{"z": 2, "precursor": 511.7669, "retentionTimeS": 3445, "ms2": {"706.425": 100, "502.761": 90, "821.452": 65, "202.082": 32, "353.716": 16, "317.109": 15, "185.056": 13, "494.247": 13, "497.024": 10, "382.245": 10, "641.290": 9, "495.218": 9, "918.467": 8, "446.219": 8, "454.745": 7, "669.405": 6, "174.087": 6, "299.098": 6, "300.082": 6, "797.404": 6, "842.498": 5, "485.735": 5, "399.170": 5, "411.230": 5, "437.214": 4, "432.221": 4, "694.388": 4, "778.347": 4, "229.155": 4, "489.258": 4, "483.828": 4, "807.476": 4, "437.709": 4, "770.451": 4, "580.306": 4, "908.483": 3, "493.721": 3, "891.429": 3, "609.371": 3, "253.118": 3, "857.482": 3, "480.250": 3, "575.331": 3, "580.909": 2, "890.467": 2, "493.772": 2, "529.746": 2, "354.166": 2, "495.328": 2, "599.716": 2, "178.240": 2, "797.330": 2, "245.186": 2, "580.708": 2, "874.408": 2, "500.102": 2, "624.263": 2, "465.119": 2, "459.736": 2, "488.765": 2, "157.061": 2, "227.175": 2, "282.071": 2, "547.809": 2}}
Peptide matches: {"NSDPNLHLL": "99%"}
Modifications: none | Elemental formula: C44H71N13O15 | Calculated monoisotopic mass: 1021.5193 Da | Matched intensity: 75% | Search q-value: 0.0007 | Species: Homo sapiens | Observed mass: 1021.519 Da | Residues whose order the peaks leave open: none
Assignments:
174.087  a2+
185.056  b2-NH3+
202.082  b2+
227.175  y2-H2O+
245.186  y2+
299.098  b3-H2O+
300.082  b3-NH3+
317.109  b3+
353.716  y6++
382.245  y3+
411.230  y7++
437.214  b8-H2O++
437.709  b8-NH3++
446.219  b8++
454.745  y8++
495.328  y4+
502.761  p-H2O++
575.331  internal PNLHL
609.371  y5+
624.263  b6-NH3+
641.290  b6+
706.425  y6+
778.347  b7+
821.452  y7+
874.408  b8-NH3+
890.467  y8-H2O+
891.429  b8+
908.483  y8+
Looks chimeric with: SQARLLTSF [z=2] - y2+ 253.118, y3+ 354.166, b6+ 669.405, b7+ 770.451, y7+ 807.476, b8+ 857.482

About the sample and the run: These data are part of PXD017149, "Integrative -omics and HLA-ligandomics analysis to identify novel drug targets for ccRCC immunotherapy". This sample is of Homo sapiens origin. No protease was used to prepare these peptides. The fragmentation method was CID, and the measurements were made on LTQ Orbitrap.